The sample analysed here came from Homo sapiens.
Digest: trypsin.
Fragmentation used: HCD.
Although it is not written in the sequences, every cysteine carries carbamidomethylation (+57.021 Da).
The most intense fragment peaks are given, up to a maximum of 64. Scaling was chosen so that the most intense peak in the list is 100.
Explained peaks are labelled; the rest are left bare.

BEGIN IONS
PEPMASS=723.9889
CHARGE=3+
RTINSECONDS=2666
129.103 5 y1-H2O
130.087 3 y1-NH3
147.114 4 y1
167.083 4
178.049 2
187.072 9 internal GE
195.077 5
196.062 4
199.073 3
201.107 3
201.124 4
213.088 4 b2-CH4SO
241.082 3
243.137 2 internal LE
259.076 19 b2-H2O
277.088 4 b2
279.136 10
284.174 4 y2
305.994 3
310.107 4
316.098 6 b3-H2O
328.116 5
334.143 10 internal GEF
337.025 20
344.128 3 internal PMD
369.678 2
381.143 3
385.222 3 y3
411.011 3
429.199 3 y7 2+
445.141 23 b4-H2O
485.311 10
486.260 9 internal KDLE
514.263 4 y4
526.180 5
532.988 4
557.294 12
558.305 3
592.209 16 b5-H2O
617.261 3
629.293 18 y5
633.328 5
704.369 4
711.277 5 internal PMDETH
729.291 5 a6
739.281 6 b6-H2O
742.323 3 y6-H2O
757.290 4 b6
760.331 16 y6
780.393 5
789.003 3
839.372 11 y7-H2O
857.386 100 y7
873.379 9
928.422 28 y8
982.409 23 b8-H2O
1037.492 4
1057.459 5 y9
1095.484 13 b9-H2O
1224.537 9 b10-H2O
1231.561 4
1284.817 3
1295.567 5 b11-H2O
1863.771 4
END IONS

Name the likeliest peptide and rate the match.
EM[+15.9949]GEFFKDLEAPMDETHK
Probability correct: 99%

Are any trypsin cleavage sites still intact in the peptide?
missed=1; after K7.

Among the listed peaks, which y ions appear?
y1, y2, y3, y4, y5, y6, y7, y8 and y9.